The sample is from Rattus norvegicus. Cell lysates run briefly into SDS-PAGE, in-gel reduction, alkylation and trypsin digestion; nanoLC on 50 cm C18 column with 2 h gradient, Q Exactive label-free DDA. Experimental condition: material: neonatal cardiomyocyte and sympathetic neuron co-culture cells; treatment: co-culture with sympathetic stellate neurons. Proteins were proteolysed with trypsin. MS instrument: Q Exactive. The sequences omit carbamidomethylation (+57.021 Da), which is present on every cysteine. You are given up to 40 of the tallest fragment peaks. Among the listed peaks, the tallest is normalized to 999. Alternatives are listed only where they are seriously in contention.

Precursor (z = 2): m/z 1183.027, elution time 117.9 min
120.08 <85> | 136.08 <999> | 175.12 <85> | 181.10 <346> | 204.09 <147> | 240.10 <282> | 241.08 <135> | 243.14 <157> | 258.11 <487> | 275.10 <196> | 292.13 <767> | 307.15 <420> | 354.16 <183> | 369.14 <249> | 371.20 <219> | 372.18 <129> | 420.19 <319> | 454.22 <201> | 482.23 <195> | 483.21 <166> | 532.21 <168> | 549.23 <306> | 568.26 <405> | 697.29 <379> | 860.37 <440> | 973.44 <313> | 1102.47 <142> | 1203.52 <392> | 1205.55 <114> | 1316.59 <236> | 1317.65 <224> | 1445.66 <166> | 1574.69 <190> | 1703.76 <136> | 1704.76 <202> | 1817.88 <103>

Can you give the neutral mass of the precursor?
2364.039 Da, the result of (m/z minus 1.00728) times 2.

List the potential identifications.
YQQELEEEITELYENFCK (0.99)

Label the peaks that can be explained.
Imm-Y 136.08, b2+ 292.13, internal QE 258.11, y6+ 860.37, y2+ 307.15, y4+ 568.26, y9+ 1203.52, y5+ 697.29, b3+ 420.19, y7+ 973.44, b4+ 549.23, internal QE-H2O 240.10, internal QEL 371.20, y13+ 13C 1704.76, y3+ 454.22, b2-NH3+ 275.10, y12+ 1574.69, b4-NH3+ 532.21, y11+ 1445.66, internal EL 243.14, y8+ 1102.47, y13+ 1703.76, Imm-F 120.08